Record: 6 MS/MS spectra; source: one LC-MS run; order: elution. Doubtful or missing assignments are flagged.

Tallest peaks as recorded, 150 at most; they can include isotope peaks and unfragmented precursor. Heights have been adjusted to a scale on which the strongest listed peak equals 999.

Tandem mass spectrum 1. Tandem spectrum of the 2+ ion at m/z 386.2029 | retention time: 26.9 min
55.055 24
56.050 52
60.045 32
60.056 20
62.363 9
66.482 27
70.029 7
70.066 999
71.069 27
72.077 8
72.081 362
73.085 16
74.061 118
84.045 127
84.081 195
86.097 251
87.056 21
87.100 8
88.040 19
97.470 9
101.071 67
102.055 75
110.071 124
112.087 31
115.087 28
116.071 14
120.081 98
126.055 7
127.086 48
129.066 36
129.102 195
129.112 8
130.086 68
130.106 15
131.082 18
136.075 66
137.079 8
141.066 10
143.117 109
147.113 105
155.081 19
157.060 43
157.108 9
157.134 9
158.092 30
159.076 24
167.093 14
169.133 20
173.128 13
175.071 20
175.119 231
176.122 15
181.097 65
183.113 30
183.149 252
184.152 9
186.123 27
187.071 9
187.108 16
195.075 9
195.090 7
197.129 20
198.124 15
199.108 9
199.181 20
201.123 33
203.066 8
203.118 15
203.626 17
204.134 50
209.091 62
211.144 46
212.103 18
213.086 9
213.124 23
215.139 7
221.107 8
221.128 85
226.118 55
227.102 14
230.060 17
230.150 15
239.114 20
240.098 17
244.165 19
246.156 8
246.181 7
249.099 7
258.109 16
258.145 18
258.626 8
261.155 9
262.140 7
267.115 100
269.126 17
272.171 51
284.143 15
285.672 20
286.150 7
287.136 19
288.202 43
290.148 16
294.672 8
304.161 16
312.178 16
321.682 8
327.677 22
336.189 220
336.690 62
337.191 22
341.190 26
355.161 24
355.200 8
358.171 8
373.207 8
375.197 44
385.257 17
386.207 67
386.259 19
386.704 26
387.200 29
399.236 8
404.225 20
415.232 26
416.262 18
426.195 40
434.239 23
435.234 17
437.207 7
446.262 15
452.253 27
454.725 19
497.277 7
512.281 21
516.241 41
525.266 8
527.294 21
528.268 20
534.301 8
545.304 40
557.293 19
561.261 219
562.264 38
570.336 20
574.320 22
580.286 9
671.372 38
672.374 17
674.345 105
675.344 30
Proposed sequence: PLGEAER
Certainty: 55%
Precursor neutral mass: 770.391 Da
Matched peaks: 70.066 [imm(P)] | 183.149 [a2] | 86.097 [imm(L/I)] | 175.119 [y1] | 561.261 [y5] | 84.045 [imm(E-18)] | 674.345 [y6] | 102.055 [imm(E)] | 211.144 [b2] | 375.197 [y3] | 562.264 [y5+i] | 112.087 [imm(R-17)] | 158.092 [y1-17] | 675.344 [y6+i] | 71.069 [imm(P)+i] | 287.136 [y2-17] | 240.098 [int. GEA-18] | 258.109 [int. GEA] | 304.161 [y2] | 176.122 [y1+i] | 184.152 [a2+i] | 157.108 [y1-18] | 87.100 [imm(L/I)+i] | 129.112 [imm(R)] | 358.171 [y3-17] | 286.150 [y2-18]

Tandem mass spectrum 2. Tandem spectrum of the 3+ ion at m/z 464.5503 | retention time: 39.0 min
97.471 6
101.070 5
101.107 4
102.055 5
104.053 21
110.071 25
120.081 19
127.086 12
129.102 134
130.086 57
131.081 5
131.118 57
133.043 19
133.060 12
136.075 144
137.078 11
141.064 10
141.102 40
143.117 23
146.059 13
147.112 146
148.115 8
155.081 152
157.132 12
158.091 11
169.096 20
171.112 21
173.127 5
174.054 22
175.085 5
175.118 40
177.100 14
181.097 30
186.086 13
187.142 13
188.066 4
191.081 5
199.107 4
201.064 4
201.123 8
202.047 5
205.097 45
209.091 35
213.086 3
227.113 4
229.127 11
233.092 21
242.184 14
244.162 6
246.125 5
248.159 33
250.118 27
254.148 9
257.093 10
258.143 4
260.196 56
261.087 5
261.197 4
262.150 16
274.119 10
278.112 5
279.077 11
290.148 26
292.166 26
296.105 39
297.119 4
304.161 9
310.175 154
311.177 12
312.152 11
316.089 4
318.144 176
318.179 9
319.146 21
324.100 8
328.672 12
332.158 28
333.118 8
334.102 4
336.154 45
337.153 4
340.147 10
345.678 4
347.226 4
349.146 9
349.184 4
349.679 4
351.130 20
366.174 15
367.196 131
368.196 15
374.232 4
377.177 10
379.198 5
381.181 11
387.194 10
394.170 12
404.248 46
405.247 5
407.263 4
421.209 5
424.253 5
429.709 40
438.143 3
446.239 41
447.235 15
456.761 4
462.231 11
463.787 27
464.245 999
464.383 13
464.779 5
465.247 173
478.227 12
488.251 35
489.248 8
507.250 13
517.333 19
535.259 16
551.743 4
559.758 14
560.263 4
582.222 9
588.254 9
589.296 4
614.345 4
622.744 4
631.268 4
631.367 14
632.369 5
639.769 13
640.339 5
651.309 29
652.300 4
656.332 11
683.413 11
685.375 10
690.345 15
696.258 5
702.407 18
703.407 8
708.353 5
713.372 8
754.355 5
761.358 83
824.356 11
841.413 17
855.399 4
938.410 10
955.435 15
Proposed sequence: LC(+57.02)YNSNHENLK
Certainty: 90%
Modifications: carbamidomethylation on C2
Precursor neutral mass: 1390.629 Da
Stretches of unproven order: S5-N6, H7-E8
Matched peaks: 147.112 [y1] | 136.075 [imm(Y)] | 129.102 [y1-18] | 130.086 [y1-17] | 260.196 [y2] | 110.071 [imm(H)] | 133.043 [imm(C(cam))] | 841.413 [y7] | 955.435 [y8] | 559.758 [y9^2] | 242.184 [y2-18] | 639.769 [y10^2] | 478.227 [y8^2] | 137.078 [imm(Y)+i] | 312.152 [y5-17^2] | 938.410 [y8-17] | 274.119 [b2] | 148.115 [y1+i] | 102.055 [imm(E)] | 246.125 [a2] | 640.339 [y5] | 421.209 [y7^2] | 101.107 [imm(K)] | 374.232 [y3] | 560.263 [y9^2+i] | 631.268 [y10-17^2] | 261.197 [y2+i]

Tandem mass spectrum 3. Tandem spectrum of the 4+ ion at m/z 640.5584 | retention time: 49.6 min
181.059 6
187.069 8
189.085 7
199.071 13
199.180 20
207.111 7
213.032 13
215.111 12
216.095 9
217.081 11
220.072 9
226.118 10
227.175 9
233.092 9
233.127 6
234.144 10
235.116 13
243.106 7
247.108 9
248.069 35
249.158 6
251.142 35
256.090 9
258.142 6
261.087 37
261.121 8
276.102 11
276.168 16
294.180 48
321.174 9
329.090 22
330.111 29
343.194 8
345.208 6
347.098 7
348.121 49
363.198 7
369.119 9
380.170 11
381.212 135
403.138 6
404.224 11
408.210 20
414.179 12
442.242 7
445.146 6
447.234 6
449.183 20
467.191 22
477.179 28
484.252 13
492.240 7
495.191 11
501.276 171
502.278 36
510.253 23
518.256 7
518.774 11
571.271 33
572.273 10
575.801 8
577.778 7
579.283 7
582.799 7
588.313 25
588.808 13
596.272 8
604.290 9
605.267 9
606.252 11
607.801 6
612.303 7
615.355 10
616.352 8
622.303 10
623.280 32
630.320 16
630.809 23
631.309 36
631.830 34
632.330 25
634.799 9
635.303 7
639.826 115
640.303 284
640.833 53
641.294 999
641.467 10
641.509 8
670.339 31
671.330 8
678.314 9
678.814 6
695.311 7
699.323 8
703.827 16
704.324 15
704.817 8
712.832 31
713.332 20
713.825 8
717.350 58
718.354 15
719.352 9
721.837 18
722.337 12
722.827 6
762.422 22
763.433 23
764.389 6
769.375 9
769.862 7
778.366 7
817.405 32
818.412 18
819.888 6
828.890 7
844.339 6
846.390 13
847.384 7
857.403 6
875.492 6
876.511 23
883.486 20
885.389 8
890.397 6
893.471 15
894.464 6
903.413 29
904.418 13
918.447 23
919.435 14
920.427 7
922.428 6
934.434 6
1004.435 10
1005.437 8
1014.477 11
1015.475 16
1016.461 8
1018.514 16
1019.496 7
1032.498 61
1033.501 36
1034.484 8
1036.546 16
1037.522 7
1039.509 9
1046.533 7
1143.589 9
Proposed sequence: IISSH(+57.02)GC(+57.02)KVDNSSLTGESEPQTR
Certainty: 30%
Close rivals: IISSHGC(+57.02)K(+57.02)VDNSSLTGESEPQTR [20%]; (+57.02)-IISSHGC(+57.02)KVDNSSLTGESEPQTR [20%]
Same sequence; the site is what is uncertain.
Precursor neutral mass: 2558.204 Da
Matched peaks, taking the likeliest candidate: 501.276 [y4] | 717.350 [y6] | 502.278 [y4+i] | 251.142 [y4^2] | 712.832 [b13-18^2] | 903.413 [y8] | 199.180 [a2] | 713.332 [b13-18^2+i] | 721.837 [b13^2] | 276.168 [y2] | 630.320 [y5] | 718.354 [y6+i] | 904.418 [y8+i] | 846.390 [y7] | 484.252 [y4-17] | 722.337 [b13^2+i] | 404.224 [y3] | 227.175 [b2] | 769.375 [b14-18^2] | 634.799 [b11^2] | 719.352 [y6+2i] | 678.314 [b12^2] | 343.194 [int. KVD] | 828.890 [b15^2] | 769.862 [b14-17^2] | 612.303 [y5-18] | 577.778 [b10^2] | 635.303 [b11^2+i] | 819.888 [b15-18^2] | 678.814 [b12^2+i] | 857.403 [b16^2]

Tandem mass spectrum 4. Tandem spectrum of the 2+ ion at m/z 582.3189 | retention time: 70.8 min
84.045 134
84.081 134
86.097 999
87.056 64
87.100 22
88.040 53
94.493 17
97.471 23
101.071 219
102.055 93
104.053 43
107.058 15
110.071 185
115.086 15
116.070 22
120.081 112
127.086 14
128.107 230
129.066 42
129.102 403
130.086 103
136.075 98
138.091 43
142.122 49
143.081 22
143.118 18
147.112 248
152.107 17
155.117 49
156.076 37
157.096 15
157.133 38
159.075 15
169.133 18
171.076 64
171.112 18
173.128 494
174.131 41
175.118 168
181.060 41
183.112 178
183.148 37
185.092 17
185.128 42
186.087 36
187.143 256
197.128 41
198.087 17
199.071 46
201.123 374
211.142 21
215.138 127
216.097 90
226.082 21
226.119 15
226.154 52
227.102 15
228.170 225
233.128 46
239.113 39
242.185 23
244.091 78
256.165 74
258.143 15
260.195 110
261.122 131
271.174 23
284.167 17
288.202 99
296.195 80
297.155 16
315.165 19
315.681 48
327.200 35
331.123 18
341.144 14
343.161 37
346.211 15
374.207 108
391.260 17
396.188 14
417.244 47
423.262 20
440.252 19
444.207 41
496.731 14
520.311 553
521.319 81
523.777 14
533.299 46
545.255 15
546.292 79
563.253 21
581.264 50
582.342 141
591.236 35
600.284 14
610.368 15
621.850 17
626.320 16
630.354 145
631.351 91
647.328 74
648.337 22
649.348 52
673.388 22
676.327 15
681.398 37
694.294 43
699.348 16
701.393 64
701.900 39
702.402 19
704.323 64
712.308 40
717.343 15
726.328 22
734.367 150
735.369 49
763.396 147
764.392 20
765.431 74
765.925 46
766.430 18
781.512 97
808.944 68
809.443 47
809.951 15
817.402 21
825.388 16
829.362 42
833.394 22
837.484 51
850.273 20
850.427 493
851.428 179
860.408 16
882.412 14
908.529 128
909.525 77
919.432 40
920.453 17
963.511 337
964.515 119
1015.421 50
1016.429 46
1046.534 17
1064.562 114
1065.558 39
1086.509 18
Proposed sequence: VTLSNQ(+0.98)PYIK
Certainty: 85%
Close rivals: VTLSN(+0.98)QPYIK [10%]
Same sequence; the site is what is uncertain.
Modifications: deamidation on Q6
Precursor neutral mass: 1162.623 Da
Stretches of unproven order: none
Matched peaks, taking the likeliest candidate: 86.097 [imm(L/I)] | 520.311 [y4] | 173.128 [a2] | 850.427 [y7] | 129.102 [y1-18] | 201.123 [b2] | 963.511 [y8] | 187.143 [int. TL-28] | 147.112 [y1] | 851.428 [y7+i] | 183.112 [b2-18] | 763.396 [y6] | 84.081 [imm(K-17)] | 261.122 [int. PY] | 215.138 [int. TL] | 964.515 [y8+i] | 1064.562 [y9] | 260.195 [y2] | 374.207 [int. PYI] | 130.086 [y1-17] | 136.075 [imm(Y)] | 216.097 [int. NQ(+0.98)-28] | 521.319 [y4+i] | 296.195 [b3-18] | 244.091 [int. NQ(+0.98)] | 87.056 [imm(N)] | 649.348 [y5] | 233.128 [int. PY-28] | 444.207 [int. LSNQ(+0.98)] | 197.128 [int. TL-18] | 174.131 [a2+i] | 1065.558 [y9+i] | 242.185 [y2-18] | 87.100 [imm(L/I)+i] | 833.394 [y7-17] | 423.262 [y3] | 315.165 [int. LSN] | 331.123 [int. SNQ(+0.98)] | 297.155 [int. LSN-18] | 227.102 [int. Q(+0.98)P] | 523.777 [y9-18^2] | 341.144 [int. NQ(+0.98)P]

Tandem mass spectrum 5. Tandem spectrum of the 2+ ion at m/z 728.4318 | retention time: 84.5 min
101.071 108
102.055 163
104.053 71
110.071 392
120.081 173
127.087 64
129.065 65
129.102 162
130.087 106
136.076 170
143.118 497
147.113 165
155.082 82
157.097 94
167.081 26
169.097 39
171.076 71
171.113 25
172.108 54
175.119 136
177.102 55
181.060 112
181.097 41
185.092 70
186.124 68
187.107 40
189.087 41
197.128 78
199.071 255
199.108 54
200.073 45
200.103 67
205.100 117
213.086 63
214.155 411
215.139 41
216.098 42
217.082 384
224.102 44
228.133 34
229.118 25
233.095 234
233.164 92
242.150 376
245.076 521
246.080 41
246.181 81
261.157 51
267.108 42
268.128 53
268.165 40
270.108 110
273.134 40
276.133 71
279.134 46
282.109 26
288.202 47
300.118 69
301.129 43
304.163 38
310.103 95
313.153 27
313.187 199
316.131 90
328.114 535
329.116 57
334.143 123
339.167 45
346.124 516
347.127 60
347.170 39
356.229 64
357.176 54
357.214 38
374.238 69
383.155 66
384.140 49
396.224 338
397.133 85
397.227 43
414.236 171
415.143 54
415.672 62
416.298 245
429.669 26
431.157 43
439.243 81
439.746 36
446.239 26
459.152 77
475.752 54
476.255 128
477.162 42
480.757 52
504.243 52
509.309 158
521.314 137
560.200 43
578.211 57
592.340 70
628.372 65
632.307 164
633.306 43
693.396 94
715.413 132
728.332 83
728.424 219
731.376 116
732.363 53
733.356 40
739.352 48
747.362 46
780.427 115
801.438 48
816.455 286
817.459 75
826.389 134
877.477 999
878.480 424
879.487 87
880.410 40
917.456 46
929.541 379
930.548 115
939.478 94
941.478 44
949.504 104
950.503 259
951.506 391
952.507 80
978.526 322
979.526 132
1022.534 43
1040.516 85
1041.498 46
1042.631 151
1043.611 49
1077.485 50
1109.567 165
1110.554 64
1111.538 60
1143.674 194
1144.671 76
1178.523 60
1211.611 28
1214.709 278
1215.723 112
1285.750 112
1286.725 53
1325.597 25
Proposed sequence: (+57.02)-IAATILTSPDLRK
Certainty: 85%
Modifications: carbamidomethylation on the N-terminus
Precursor neutral mass: 1454.849 Da
Stretches of unproven order: P9-D10, L11-R12
Matched peaks: 143.118 [a1] | 214.155 [a2] | 929.541 [y8] | 242.150 [b2] | 396.224 [b4-18] | 816.455 [y7] | 1214.709 [y11] | 416.298 [y3] | 313.187 [b3] | 1143.674 [y10] | 414.236 [b4] | 147.113 [y1] | 129.102 [y1-18] | 509.309 [b5-18] | 1042.631 [y9] | 715.413 [y6] | 930.548 [y8+i] | 1285.750 [y12] | 130.087 [y1-17] | 1144.671 [y10+i] | 817.459 [y7+i] | 300.118 [int. SPD] | 628.372 [y5] | 397.227 [b4-18+i] | 357.214 [int. AATI] | 282.109 [int. SPD-18] | 171.113 [b1]

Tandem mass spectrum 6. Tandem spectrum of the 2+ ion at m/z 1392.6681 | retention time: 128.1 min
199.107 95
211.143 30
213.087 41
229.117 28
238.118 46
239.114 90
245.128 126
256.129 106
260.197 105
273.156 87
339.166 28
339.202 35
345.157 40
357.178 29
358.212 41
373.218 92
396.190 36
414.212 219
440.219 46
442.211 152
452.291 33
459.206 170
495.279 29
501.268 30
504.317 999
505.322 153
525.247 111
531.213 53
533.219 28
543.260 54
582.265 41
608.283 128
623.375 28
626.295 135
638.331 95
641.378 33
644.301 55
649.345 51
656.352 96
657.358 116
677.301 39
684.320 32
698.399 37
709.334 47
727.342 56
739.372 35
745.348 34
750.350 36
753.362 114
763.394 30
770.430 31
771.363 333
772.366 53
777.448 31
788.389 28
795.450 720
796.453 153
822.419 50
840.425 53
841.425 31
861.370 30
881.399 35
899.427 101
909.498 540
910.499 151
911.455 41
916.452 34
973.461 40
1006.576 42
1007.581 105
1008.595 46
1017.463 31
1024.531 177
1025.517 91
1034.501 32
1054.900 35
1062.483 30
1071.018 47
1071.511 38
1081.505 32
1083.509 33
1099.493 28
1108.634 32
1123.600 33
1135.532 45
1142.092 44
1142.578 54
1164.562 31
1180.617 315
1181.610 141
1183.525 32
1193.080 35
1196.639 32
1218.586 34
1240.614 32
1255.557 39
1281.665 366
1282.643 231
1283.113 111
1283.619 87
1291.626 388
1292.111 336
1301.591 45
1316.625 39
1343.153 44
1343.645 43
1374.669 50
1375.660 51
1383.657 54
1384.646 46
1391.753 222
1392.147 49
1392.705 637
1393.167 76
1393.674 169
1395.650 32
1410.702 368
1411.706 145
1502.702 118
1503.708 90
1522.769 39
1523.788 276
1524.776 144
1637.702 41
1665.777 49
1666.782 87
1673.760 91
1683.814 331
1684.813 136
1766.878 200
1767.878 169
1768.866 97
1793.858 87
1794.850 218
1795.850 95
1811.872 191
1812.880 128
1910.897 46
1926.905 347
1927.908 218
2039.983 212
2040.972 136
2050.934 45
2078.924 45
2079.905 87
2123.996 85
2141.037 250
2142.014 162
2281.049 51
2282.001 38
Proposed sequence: TTPTGWTLDQC(+57.02)IQ(+0.98)TGVDNPGHPFIK
Certainty: 95%
Modifications: carbamidomethylation on C11 and deamidation on Q13
Precursor neutral mass: 2783.322 Da
Stretches of unproven order: P3-W6, P22-F23, I24-K25
Matched peaks: 504.317 [y4] | 795.450 [y7] | 909.498 [y8] | 1291.626 [y23^2] | 1410.702 [y13] | 1281.665 [y12] | 1926.905 [y17] | 1683.814 [y15] | 1180.617 [y11] | 1523.788 [y14] | 2141.037 [y19] | 1927.908 [y17+i] | 1794.850 [y16-17] | 2039.983 [y18] | 1811.872 [y16] | 1024.531 [y9] | 505.322 [y4+i] | 796.453 [y7+i] | 442.211 [int. PTGW] | 910.499 [y8+i] | 1411.706 [y13+i] | 1181.610 [y11+i] | 1684.813 [y15+i] | 2040.972 [y18+i] | 626.295 [b6-18] | 1812.880 [y16+i] | 245.128 [int. PF] | 1283.113 [y23-17^2] | 256.129 [int. PTG] | 260.197 [y2] | 1795.850 [y16-17+i] | 199.107 [int. TP] | 1283.619 [y23-17^2+i] | 1793.858 [y16-18] | 1666.782 [y15-17] | 2123.996 [y19-17] | 727.342 [b7-18] | 644.301 [b6] | 543.260 [int. PTGWT] | 1383.657 [precursor-18^2] | 840.425 [b8-18] | 2281.049 [b21] | 649.345 [int. PGHPFI] | 1071.018 [y19^2] | 440.219 [b5-18] | 238.118 [int. PTG-18] | 358.212 [int. PFI] | 345.157 [int. TGW] | 973.461 [b9] | 1071.511 [y19^2+i] | 698.399 [y6] | 745.348 [b7] | 641.378 [y5] | 1083.509 [b10-18] | 1123.600 [y10] | 841.425 [b8-18+i] | 357.178 [int. LDQ] | 229.117 [int. LD]

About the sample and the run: Taxon: Mus musculus. Experimental condition: genotype: wild type. enzyme=trypsin. Mass spectrometer: Q Exactive Plus. Fragmentation method: HCD.